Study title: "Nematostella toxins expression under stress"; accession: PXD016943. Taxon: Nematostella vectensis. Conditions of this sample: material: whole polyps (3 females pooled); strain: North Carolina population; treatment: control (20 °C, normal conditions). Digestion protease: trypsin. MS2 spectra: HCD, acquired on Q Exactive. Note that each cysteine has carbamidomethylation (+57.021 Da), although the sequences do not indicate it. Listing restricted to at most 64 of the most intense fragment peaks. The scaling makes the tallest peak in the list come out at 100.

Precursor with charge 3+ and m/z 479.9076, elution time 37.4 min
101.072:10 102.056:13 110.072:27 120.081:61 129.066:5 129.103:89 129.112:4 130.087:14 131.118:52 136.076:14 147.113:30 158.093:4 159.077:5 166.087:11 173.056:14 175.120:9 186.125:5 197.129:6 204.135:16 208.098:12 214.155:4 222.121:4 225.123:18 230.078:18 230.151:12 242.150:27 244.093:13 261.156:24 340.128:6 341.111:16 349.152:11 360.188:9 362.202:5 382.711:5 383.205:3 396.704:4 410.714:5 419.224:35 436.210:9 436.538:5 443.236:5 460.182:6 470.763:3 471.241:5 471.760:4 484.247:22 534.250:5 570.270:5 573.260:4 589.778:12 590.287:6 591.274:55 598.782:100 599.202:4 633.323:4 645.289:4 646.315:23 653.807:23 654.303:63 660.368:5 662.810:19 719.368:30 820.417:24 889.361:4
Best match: IQGGDFTKGDGTGGK (99%)
Mods: none
Theoretical neutral mass: 1436.6896 Da
Protein match: Peptidyl-prolyl cis-trans isomerase (NEMVEDRAFT_v1g191841, A7SNV5)
Neutral mass: 1436.701 Da
Peptide ends: one end was not made by the enzyme
Stretches of unproven order: G4-D5
Peak assignments:
101.072	immonium Q
120.081	immonium F
129.103	y1-H2O
130.087	y1-NH3
147.113	y1
159.077	int GT
173.056	int GD
186.125	y2-H2O
204.135	y2
214.155	a2
225.123	b2-NH3
230.078	int GGD
230.151	int TK
242.150	b2
261.156	y3
360.188	y8²⁺
362.202	y4
410.714	y9²⁺
419.224	y5
484.247	y10²⁺
534.250	y6
570.270	y12²⁺
573.260	y7-H2O
589.778	y13-H2O²⁺
591.274	y7
598.782	y13²⁺
653.807	y14-H2O²⁺
654.303	y14-NH3²⁺
662.810	y14²⁺
719.368	y8
820.417	y9